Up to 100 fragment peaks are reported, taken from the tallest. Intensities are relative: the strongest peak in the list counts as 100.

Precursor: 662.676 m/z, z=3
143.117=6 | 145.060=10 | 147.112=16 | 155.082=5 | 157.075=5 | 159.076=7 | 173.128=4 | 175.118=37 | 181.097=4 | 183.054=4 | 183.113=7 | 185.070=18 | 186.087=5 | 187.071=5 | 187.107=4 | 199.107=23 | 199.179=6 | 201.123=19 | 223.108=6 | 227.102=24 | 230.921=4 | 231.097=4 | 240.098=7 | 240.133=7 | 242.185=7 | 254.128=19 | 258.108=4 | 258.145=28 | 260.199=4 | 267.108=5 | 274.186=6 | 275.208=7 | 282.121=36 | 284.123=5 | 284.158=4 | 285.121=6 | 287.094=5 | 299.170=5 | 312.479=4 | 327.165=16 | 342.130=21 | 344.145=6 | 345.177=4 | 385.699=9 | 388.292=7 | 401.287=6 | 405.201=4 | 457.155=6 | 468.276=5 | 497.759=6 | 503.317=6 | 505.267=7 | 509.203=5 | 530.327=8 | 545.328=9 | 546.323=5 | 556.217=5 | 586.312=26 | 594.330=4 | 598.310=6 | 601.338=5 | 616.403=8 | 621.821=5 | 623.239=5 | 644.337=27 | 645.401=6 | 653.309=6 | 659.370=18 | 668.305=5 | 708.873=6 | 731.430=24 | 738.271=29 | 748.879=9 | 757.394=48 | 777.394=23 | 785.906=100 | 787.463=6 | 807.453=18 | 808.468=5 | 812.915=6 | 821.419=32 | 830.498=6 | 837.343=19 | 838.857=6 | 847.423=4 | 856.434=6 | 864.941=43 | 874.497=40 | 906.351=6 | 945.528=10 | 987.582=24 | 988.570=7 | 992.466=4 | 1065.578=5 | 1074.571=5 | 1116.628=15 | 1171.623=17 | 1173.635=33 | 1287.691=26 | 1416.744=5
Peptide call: SGLSAGPENGELSKEELIR
Confidence: 99%
Explained intensity: 56%
Bond coverage: 16 of 18
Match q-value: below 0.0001
Source protein: Signal recognition particle receptor subunit alpha (Srpra, Q9DBG7)
Position in protein: 192-210
Organism: Mus musculus
Marked peaks:
- y1, 175.118
- y3, 401.287
- y4, 530.327
- y5, 659.370
- y6, 787.463
- y7, 874.497
- y8, 987.582
- y9, 1116.628
- y10, 1173.635
- y11, 1287.691
- y11(2+), 644.337
- y12, 1416.744
- y12(2+), 708.873
- y13(2+), 757.394
- y14(2+), 785.906
- y15(2+), 821.419
- y16(2+), 864.941
- b2, 145.060
- b3, 258.145
- b4, 345.177
- y13-17(2+), 748.879
- y14-17(2+), 777.394
- y15-17(2+), 812.915
- y16-17(2+), 856.434
- b3-18, 240.133
- b4-18, 327.165
- int GP, 155.082
- int SA, 159.076
- int LS-28, 173.128
- int LS-18, 183.113
- int GE, 187.071
- int PE-28, 199.107
- int LS, 201.123
- int PE, 227.102
- int GPE, 284.123

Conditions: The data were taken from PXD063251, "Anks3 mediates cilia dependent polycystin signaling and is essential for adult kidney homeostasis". The material is from Mus musculus. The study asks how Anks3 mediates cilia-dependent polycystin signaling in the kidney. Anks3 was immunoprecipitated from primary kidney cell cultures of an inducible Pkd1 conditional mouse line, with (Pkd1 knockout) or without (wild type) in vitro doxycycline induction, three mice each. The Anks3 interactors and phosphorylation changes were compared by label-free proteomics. Conditions of this sample: strain: Pkd1 flox/flox; Pax8rtTA; TetOCre; material: primary kidney cell culture; extract: anti-Anks3 immunoprecipitate, 75 kDa gel band. Digestion protease: trypsin. Run on Q Exactive Plus.